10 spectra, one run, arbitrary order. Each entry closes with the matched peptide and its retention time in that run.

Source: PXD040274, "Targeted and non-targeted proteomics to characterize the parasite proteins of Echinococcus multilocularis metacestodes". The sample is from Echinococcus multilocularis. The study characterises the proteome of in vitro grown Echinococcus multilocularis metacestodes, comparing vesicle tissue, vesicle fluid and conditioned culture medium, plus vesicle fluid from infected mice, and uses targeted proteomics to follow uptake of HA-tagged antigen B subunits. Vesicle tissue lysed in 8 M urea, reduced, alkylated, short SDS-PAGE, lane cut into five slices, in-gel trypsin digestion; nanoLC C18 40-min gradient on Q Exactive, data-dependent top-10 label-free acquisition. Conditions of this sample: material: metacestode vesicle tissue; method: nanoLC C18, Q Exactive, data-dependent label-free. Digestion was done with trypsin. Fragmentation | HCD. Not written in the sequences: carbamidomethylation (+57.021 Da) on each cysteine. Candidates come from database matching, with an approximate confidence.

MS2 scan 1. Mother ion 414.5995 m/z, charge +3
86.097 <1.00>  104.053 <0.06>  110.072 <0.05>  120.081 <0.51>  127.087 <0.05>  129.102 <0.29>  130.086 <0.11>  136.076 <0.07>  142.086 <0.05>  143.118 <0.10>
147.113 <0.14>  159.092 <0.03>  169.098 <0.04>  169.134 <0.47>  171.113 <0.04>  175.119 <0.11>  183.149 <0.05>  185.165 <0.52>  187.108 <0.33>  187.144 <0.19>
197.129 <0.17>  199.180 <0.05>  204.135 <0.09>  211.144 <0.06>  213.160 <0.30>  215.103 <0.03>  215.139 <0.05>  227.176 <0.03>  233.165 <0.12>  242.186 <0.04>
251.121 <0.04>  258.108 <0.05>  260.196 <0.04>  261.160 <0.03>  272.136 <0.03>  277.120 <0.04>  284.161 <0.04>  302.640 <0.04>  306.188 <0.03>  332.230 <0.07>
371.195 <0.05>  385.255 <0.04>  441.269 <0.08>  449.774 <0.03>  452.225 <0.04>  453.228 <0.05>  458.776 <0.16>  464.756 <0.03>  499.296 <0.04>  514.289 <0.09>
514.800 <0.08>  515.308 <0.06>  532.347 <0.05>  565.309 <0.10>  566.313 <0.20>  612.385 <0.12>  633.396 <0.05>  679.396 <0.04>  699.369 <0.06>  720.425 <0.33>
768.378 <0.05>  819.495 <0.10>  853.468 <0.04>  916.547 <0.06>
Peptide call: IVIPVSTSLKGK (prob. 99%)
Marked peaks: {"147.11": "y1", "204.14": "y2", "332.23": "y3", "532.35": "y5", "633.40": "y6", "720.43": "y7", "819.50": "y8", "916.55": "y9", "458.78": "y9++", "306.19": "y9+++", "213.16": "b2", "129.10": "y1-H2O", "130.09": "y1-NH3", "187.11": "y2-NH3", "449.77": "y9-H2O++", "185.17": "a2", "169.13": "internal PV-CO", "183.15": "internal IP-CO", "197.13": "internal PV", "211.14": "internal IP", "242.19": "internal LK", "284.16": "internal PVS", "86.10": "imm L/I"}
Elution time: 27.3 minutes

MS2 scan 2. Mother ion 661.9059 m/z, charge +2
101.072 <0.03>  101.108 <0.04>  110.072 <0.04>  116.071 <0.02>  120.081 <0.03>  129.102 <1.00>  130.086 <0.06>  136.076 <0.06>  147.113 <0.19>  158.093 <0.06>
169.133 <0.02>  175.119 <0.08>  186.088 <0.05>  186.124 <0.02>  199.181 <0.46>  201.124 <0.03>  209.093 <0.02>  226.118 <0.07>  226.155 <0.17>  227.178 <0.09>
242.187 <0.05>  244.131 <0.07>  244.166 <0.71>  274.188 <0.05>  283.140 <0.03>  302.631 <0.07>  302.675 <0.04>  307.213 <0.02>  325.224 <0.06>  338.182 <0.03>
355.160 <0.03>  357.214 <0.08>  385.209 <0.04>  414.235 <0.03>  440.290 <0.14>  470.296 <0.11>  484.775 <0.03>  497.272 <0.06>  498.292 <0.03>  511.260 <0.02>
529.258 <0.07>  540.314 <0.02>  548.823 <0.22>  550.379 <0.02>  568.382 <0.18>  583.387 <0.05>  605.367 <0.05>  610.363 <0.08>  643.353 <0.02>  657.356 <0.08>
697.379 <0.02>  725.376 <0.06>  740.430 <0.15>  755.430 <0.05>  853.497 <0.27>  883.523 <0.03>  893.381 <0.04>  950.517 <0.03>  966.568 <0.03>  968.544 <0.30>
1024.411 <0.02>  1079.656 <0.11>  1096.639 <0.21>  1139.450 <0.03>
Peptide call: IIKDLGDKPVPK (prob. 99%)
Marked peaks: {"147.11": "y1", "244.17": "y2", "440.29": "y4", "568.38": "y5", "740.43": "y7", "968.54": "y9", "484.78": "y9++", "1096.64": "y10", "548.82": "y10++", "605.37": "y11++", "227.18": "b2", "470.30": "b4", "583.39": "b5", "755.43": "b7", "883.52": "b8", "1079.66": "b10", "129.10": "y1-H2O", "130.09": "y1-NH3", "226.16": "y2-H2O", "325.22": "y3-H2O", "950.52": "y9-H2O", "540.31": "y10-NH3++", "199.18": "a2", "242.19": "internal IK", "244.13": "internal KD", "357.21": "internal IKD", "414.24": "internal KDLG", "101.11": "imm K"}
Elution time: 17.9 minutes

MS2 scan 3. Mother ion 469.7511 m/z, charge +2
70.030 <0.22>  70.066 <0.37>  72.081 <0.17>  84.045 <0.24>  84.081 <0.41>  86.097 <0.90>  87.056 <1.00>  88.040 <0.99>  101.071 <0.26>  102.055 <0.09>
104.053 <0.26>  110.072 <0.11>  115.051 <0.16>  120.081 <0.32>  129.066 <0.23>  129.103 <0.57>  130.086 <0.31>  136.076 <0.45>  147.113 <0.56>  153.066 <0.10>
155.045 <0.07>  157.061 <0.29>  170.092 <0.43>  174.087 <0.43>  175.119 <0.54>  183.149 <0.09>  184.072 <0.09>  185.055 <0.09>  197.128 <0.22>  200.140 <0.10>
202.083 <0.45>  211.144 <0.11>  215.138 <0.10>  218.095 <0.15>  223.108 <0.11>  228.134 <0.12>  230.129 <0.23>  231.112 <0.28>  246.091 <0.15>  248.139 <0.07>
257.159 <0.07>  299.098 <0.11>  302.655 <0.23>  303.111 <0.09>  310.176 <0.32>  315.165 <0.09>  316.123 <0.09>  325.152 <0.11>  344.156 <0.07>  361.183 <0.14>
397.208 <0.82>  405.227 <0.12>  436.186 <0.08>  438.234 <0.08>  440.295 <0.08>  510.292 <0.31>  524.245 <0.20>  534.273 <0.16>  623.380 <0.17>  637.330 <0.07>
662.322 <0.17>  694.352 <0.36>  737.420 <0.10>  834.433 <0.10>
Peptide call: NSNLISYK (prob. 99%)
Marked peaks: {"147.11": "y1", "310.18": "y2", "397.21": "y3", "510.29": "y4", "623.38": "y5", "737.42": "y6", "202.08": "b2", "316.12": "b3", "129.10": "y1-H2O", "130.09": "y1-NH3", "184.07": "b2-H2O", "185.06": "b2-NH3", "299.10": "b3-NH3", "87.06": "a1", "174.09": "a2", "315.17": "internal SNL", "84.08": "imm K-NH3", "86.10": "imm L/I", "136.08": "imm Y"}
Elution time: 20.6 minutes

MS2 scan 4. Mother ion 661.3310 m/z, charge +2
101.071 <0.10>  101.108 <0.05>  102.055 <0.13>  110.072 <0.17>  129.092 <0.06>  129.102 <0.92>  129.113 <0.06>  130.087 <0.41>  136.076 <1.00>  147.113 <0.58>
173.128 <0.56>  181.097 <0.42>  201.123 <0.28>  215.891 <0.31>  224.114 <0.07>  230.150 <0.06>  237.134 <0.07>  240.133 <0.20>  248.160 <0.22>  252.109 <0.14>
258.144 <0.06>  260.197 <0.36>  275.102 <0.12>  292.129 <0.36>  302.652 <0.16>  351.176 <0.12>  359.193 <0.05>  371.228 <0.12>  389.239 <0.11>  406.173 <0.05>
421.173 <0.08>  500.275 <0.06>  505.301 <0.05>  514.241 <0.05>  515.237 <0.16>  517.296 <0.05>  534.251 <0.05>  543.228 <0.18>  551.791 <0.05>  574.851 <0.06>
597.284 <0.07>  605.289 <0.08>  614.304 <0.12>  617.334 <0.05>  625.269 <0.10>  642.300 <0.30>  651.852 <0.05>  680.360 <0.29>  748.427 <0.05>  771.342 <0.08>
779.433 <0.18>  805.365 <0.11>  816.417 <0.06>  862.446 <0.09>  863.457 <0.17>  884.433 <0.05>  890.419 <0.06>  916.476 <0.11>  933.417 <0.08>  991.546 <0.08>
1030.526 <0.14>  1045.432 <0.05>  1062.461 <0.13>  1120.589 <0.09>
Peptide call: YQNHVYQELK (prob. 99%)
Marked peaks: {"147.11": "y1", "260.20": "y2", "389.24": "y3", "517.30": "y4", "680.36": "y5", "779.43": "y6", "916.48": "y7", "1030.53": "y8", "292.13": "b2", "406.17": "b3", "543.23": "b4", "642.30": "b5", "805.37": "b6", "933.42": "b7", "1062.46": "b8", "129.10": "y1-H2O", "130.09": "y1-NH3", "371.23": "y3-H2O", "500.28": "y4-NH3", "275.10": "b2-NH3", "625.27": "b5-NH3", "1045.43": "b8-NH3", "515.24": "a4", "614.30": "a5", "224.11": "internal NH-CO", "237.13": "internal HV", "252.11": "internal NH", "351.18": "internal NHV", "421.17": "internal YQE", "514.24": "internal NHVY", "534.25": "internal YQEL", "101.07": "imm Q", "101.11": "imm K", "102.06": "imm E", "110.07": "imm H", "136.08": "imm Y"}
Elution time: 18.7 minutes

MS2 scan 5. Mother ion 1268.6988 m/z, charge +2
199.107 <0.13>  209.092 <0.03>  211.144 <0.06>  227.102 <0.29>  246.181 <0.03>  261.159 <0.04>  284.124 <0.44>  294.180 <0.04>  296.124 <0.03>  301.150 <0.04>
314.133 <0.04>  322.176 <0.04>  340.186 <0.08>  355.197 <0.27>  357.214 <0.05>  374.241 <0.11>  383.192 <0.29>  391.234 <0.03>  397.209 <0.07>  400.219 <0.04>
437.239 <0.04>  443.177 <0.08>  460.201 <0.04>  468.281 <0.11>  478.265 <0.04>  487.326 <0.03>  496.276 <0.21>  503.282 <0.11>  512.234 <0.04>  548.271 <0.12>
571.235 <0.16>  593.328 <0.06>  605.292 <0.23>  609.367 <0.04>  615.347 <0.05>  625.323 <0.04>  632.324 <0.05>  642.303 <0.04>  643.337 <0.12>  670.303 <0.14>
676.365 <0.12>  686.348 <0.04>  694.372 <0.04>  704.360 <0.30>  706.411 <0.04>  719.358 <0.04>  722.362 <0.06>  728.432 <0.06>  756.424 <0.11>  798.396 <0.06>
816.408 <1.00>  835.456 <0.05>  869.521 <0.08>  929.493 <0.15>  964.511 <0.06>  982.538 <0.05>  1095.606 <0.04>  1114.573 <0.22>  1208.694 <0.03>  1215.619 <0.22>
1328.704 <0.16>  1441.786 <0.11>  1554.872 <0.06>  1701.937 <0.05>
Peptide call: EPLPEGVLFLLLTGQIPSEEQVK (prob. 99%)
Marked peaks: {"246.18": "y2", "374.24": "y3", "503.28": "y4", "632.32": "y5", "719.36": "y6", "816.41": "y7", "929.49": "y8", "1114.57": "y10", "1215.62": "y11", "1328.70": "y12", "1441.79": "y13", "1554.87": "y14", "1701.94": "y15", "227.10": "b2", "340.19": "b3", "437.24": "b4", "835.46": "b8", "1095.61": "b10", "1208.69": "b11", "357.21": "y3-NH3", "798.40": "y7-H2O", "209.09": "b2-H2O", "322.18": "b3-H2O", "548.27": "b5-H2O", "605.29": "b6-H2O", "704.36": "b7-H2O", "964.51": "b9-H2O", "199.11": "a2", "211.14": "internal PL", "261.16": "internal LF", "284.12": "internal PEG", "296.12": "internal PSE-H2O", "314.13": "internal PSE", "383.19": "internal PEGV", "397.21": "internal LPEG", "400.22": "internal LTGQ", "443.18": "internal PSEE", "487.33": "internal LFLL", "496.28": "internal PEGVL", "571.24": "internal PSEEQ", "593.33": "internal PLPEGV", "670.30": "internal PSEEQV"}
Elution time: 52.1 minutes

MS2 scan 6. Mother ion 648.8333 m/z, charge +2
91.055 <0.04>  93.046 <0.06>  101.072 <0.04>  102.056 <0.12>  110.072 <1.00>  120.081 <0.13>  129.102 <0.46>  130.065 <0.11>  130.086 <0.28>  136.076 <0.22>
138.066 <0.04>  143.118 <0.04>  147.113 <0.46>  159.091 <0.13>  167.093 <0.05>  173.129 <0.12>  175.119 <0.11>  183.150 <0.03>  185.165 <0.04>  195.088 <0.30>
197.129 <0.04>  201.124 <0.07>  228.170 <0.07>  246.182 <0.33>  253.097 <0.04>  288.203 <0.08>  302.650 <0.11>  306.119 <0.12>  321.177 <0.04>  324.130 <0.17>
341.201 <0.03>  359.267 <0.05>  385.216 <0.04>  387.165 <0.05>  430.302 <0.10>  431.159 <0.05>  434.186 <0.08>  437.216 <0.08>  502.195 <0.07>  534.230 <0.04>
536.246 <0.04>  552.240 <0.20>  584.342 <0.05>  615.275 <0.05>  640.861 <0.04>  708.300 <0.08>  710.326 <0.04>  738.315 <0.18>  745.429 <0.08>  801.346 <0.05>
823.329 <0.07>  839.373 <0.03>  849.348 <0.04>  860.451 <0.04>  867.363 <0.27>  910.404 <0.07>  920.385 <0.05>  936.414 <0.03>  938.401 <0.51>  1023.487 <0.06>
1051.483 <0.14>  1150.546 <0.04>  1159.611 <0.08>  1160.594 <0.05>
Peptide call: HGEIDWEAIVK (prob. 99%)
Marked peaks: {"147.11": "y1", "246.18": "y2", "359.27": "y3", "430.30": "y4", "745.43": "y6", "860.45": "y7", "1159.61": "y10", "195.09": "b2", "324.13": "b3", "437.22": "b4", "552.24": "b5", "738.32": "b6", "867.36": "b7", "434.19": "b7++", "938.40": "b8", "1051.48": "b9", "1150.55": "b10", "129.10": "y1-H2O", "130.09": "y1-NH3", "228.17": "y2-H2O", "306.12": "b3-H2O", "534.23": "b5-H2O", "849.35": "b7-H2O", "920.39": "b8-H2O", "167.09": "a2", "710.33": "a6", "839.37": "a7", "910.40": "a8", "1023.49": "a9", "387.17": "internal WEA", "431.16": "internal DWE", "502.20": "internal DWEA", "102.06": "imm E", "110.07": "imm H", "159.09": "imm W"}
Looks chimeric with: IKVENPVVELDGDEMTR (3+), giving y1 175.12, y4 536.25, b5 584.34, y6 708.30, y7 823.33, y8 936.41
Elution time: 33.4 minutes

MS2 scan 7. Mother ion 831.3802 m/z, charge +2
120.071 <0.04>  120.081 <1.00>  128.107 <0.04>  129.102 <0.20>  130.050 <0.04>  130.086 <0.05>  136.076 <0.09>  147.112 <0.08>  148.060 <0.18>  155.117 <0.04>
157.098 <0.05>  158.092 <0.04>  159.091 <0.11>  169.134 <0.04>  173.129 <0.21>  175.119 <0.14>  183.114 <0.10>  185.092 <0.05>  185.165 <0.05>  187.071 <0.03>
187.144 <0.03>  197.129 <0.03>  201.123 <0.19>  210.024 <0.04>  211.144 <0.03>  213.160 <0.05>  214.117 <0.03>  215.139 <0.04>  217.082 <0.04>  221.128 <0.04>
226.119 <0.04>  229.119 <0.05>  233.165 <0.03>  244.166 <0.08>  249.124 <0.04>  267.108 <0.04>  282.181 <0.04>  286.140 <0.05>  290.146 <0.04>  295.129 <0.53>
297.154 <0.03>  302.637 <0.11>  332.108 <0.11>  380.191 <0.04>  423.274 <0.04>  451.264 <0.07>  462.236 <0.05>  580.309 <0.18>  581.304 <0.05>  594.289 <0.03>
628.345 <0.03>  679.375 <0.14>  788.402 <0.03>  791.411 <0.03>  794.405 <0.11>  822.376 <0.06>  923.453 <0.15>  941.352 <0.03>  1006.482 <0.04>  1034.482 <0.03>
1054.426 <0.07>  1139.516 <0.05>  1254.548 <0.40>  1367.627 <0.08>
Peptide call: TVLHEVDETDDIFE (prob. 99%)
Marked peaks: {"148.06": "y1", "295.13": "y2", "201.12": "b2", "451.26": "b4", "580.31": "b5", "679.38": "b6", "794.41": "b7", "923.45": "b8", "1139.52": "b10", "1254.55": "b11", "1367.63": "b12", "130.05": "y1-H2O", "183.11": "b2-H2O", "1006.48": "b9-H2O", "173.13": "a2", "423.27": "a4", "822.38": "prec-H2O++", "185.17": "internal VL-CO", "213.16": "internal VL", "217.08": "internal TD", "229.12": "internal EV", "267.11": "internal HE", "332.11": "internal TDD", "380.19": "internal LHE", "120.08": "imm F"}
Elution time: 33.9 minutes

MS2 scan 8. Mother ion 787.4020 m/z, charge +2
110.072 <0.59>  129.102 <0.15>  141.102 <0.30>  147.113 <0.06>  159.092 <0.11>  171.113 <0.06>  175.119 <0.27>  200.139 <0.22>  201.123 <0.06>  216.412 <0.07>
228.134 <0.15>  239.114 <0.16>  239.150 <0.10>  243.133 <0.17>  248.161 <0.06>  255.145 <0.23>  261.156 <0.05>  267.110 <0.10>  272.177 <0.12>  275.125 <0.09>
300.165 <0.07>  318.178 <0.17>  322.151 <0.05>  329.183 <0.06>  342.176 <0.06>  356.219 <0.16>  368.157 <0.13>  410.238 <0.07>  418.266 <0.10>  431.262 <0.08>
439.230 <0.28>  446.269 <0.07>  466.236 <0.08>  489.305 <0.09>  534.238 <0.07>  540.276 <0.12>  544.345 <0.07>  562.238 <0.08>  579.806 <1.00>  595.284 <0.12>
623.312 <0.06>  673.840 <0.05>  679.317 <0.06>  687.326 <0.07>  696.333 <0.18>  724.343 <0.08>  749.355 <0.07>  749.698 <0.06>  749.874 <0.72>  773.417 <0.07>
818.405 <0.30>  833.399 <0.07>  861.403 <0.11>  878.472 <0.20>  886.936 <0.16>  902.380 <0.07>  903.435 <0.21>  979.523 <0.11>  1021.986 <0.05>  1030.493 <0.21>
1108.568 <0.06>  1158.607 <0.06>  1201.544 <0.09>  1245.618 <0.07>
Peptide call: NITHETPLQTPSHV (prob. 99%)
Marked peaks: {"255.15": "y2", "342.18": "y3", "439.23": "y4", "540.28": "y5", "878.47": "y8", "979.52": "y9", "1108.57": "y10", "1245.62": "y11", "623.31": "y11++", "673.84": "y12++", "228.13": "b2", "329.18": "b3", "466.24": "b4", "595.28": "b5", "696.33": "b6", "200.14": "a2", "322.15": "internal PSH", "368.16": "internal THE", "110.07": "imm H"}
Looks chimeric with: LWGTEHHPQDVRPACEASLR (3+), giving y1 175.12, y4 446.27, b6 724.34, b7 861.40, y8 903.44, y10 1158.61, b10 1201.54
Elution time: 22.7 minutes

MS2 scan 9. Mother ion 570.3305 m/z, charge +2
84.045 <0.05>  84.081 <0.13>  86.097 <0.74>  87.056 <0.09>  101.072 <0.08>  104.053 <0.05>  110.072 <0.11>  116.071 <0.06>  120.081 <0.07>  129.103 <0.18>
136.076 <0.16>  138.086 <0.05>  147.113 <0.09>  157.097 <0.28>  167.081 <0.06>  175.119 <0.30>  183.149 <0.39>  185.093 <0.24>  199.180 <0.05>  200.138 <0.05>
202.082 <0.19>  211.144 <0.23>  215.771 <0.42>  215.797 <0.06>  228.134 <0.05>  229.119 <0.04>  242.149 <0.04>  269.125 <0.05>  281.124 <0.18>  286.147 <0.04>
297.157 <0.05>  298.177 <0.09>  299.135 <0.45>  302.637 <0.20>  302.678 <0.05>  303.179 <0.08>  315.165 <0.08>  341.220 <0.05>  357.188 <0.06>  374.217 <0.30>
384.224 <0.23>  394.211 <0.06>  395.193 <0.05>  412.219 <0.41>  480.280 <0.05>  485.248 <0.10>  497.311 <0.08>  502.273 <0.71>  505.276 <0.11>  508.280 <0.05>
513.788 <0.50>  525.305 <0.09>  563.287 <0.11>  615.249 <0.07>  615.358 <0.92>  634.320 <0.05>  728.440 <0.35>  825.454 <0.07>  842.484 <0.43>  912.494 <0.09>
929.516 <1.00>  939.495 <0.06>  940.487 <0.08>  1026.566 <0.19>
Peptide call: LPSNLIQAQR (prob. 99%)
Marked peaks: {"175.12": "y1", "303.18": "y2", "374.22": "y3", "502.27": "y4", "615.36": "y5", "728.44": "y6", "842.48": "y7", "929.52": "y8", "1026.57": "y9", "513.79": "y9++", "211.14": "b2", "298.18": "b3", "412.22": "b4", "525.31": "b5", "357.19": "y3-NH3", "485.25": "y4-NH3", "825.45": "y7-NH3", "912.49": "y8-NH3", "505.28": "y9-NH3++", "394.21": "b4-H2O", "395.19": "b4-NH3", "508.28": "b5-NH3", "183.15": "a2", "384.22": "a4", "497.31": "a5", "157.10": "internal PS-CO", "167.08": "internal PS-H2O", "185.09": "internal PS", "200.14": "internal NL-CO", "202.08": "internal SN", "228.13": "internal NL", "242.15": "internal IQ", "281.12": "internal PSN-H2O", "297.16": "internal SNL-H2O", "299.14": "internal PSN", "315.17": "internal SNL", "341.22": "internal NLI", "84.05": "imm Q-NH3", "86.10": "imm L/I", "87.06": "imm N", "101.07": "imm Q"}
Elution time: 24.9 minutes

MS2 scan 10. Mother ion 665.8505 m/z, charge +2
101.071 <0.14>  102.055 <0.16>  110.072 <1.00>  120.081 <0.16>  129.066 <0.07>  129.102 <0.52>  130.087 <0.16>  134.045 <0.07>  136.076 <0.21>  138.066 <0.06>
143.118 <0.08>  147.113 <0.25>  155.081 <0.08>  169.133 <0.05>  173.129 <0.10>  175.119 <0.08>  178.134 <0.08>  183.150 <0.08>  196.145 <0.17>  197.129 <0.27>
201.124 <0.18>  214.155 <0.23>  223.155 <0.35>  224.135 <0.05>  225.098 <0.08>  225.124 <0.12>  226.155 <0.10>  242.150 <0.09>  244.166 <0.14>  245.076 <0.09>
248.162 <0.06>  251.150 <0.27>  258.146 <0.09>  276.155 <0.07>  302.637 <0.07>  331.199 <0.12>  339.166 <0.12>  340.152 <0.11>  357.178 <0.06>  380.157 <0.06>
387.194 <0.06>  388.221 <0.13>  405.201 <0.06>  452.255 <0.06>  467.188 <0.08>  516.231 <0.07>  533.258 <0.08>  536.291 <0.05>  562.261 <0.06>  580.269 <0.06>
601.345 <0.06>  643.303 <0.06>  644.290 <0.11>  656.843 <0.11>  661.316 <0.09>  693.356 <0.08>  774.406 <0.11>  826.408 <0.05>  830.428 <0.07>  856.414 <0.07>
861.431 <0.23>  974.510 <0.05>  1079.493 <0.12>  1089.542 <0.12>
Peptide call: QLDLSIQQEEK (prob. 90%)
Marked peaks: {"147.11": "y1", "276.16": "y2", "405.20": "y3", "533.26": "y4", "661.32": "y5", "774.41": "y6", "861.43": "y7", "974.51": "y8", "1089.54": "y9", "242.15": "b2", "357.18": "b3", "129.10": "y1-H2O", "130.09": "y1-NH3", "258.15": "y2-H2O", "387.19": "y3-H2O", "516.23": "y4-NH3", "643.30": "y5-H2O", "644.29": "y5-NH3", "224.14": "b2-H2O", "225.12": "b2-NH3", "339.17": "b3-H2O", "340.15": "b3-NH3", "452.26": "b4-H2O", "101.07": "a1", "214.16": "a2", "656.84": "prec-H2O++", "102.06": "imm E"}
Elution time: 26.3 minutes